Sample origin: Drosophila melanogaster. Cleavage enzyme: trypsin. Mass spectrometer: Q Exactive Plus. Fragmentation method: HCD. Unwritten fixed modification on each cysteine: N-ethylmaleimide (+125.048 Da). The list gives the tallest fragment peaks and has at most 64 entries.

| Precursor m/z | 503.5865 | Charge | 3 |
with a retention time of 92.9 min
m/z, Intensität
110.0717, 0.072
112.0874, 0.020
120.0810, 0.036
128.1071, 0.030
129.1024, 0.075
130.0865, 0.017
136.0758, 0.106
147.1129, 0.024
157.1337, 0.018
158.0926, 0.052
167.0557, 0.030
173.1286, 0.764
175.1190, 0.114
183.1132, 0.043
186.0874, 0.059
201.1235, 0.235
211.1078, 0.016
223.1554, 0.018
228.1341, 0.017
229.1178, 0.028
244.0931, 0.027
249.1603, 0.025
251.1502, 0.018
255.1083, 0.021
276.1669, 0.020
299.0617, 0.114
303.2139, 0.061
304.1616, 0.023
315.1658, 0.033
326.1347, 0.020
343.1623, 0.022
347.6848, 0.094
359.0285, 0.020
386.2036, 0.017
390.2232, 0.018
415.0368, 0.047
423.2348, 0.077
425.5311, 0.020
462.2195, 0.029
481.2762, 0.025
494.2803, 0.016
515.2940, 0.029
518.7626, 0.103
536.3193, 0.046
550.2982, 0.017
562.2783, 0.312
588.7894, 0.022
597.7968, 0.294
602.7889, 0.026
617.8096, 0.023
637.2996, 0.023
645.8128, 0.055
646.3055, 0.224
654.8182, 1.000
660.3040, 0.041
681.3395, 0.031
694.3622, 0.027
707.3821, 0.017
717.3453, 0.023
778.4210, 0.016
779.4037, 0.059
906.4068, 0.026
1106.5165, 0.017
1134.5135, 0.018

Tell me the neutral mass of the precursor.
1507.738 Da, calculated as (m/z − 1.00728) × 3.

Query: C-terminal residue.
The residue is arginine (R).

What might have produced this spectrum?
#1 SLNASLNDSFRER | 99%

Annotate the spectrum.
{"112.0874": "Imm-R-NH3", "120.0810": "Imm-F", "158.0926": "y1-NH3", "173.1286": "a2", "175.1190": "y1", "183.1132": "b2-H2O", "186.0874": "NA internal", "201.1235": "b2", "228.1341": "LN internal", "304.1616": "y2", "315.1658": "b3", "343.1623": "LND internal", "347.6848": "y5++", "386.2036": "b4", "462.2195": "y7++", "518.7626": "y8++", "562.2783": "y9++", "588.7894": "y10-H2O++", "597.7968": "y10++", "645.8128": "y11-H2O++", "646.3055": "y11-NH3++", "654.8182": "y11++", "694.3622": "y5", "906.4068": "y7-NH3", "1106.5165": "y9-NH3"}